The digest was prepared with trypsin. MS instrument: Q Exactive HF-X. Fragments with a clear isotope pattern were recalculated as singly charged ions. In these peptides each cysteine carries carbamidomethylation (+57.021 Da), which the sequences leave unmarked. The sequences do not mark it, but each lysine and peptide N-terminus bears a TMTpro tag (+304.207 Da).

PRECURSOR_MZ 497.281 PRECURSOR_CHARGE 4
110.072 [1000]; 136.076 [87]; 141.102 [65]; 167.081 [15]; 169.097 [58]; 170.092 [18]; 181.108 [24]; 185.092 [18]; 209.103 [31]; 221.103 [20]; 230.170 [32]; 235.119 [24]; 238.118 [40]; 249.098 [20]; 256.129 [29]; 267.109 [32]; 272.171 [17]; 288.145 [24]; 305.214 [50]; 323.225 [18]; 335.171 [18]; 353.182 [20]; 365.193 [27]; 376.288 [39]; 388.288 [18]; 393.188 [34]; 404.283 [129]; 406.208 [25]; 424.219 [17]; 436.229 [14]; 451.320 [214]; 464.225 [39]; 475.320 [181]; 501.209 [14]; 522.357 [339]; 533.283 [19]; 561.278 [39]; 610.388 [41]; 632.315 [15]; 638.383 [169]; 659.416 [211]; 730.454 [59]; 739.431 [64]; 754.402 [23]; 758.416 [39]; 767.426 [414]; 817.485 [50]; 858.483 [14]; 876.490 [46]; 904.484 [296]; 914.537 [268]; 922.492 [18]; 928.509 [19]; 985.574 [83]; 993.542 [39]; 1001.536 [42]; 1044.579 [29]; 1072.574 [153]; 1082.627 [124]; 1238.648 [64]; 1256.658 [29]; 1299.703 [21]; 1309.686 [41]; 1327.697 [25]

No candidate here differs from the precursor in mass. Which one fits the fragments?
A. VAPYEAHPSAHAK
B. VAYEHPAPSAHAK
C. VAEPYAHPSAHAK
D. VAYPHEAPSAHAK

(B)
Compare the matched b and y ions: 11 for A, 17 for B, 11 for C and 14 for D.

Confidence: 0.99
Annotated peaks:
110.072 immonium H
136.076 immonium Y
141.102 internal PA-CO
167.081 internal PS-H2O
169.097 internal PA
181.108 internal AH-CO
185.092 internal PS
209.103 internal AH
235.119 internal HP
238.118 internal APS-H2O
249.098 internal EH-H2O
256.129 internal APS
267.109 internal EH
305.214 intact tag
353.182 internal PAPS
376.288 a1
393.188 internal PSAH
404.283 b1
424.219 internal PAPSA
451.320 y1
464.225 internal PSAHA
475.320 b2
501.209 internal AYEH
522.357 y2
561.278 internal PAPSAH
610.388 a3
638.383 b3
659.416 y3
730.454 y4
739.431 a4
767.426 b4
817.485 y5
876.490 a5
904.484 b5
914.537 y6
985.574 y7
1001.536 b6
1044.579 a7
1072.574 b7
1082.627 y8
1238.648 b9-H2O
1256.658 b9
1299.703 a10
1309.686 b10-H2O
1327.697 b10